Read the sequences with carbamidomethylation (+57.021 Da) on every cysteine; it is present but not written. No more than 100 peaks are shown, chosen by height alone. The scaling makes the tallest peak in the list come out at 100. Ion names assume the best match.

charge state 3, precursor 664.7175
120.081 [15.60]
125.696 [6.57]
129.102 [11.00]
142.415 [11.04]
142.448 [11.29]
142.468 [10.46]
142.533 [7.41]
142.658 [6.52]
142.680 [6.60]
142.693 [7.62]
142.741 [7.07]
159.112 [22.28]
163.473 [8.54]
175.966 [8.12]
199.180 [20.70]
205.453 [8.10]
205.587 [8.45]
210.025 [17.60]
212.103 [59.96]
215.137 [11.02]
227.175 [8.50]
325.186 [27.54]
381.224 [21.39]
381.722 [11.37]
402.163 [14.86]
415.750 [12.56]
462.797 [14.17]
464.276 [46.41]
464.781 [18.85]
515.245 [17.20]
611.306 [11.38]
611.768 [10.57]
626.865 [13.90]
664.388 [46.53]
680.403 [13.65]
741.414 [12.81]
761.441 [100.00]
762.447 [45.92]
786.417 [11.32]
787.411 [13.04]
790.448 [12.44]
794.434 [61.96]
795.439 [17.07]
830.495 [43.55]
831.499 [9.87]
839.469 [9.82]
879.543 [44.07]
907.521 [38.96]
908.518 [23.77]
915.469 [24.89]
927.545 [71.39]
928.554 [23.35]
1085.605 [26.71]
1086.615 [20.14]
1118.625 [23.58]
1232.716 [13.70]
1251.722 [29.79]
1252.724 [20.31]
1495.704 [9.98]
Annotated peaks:
* 830.50 = y9
* 415.75 = y9++
* 927.55 = y10 +P
* 464.28 = y10++
* 1251.72 = y13 +PNL
* 227.18 = b2 +IL
* 741.41 = b7
* 611.31 = b6-NH3
* 199.18 = a2
* 212.10 = int PGG
* 325.19 = int NIP
* 402.16 = int SAEN
* 464.78 = y10++ M+1
* 831.50 = y9 M+1
* 928.55 = y10 M+1
* 1252.72 = y13 M+1
Best hit: ILSAENIPNLPPGGGLAGK[+8.0142]R[+10.0083], uncertain
Neutral mass: 1991.131 Da

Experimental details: Sample from Homo sapiens. Recorded for this sample: strain: HEK293T; material: cells; extract: FLAG pull-down of PP7-tagged RNA. The digesting enzyme was trypsin. MS2 spectra: HCD, acquired on Orbitrap Fusion.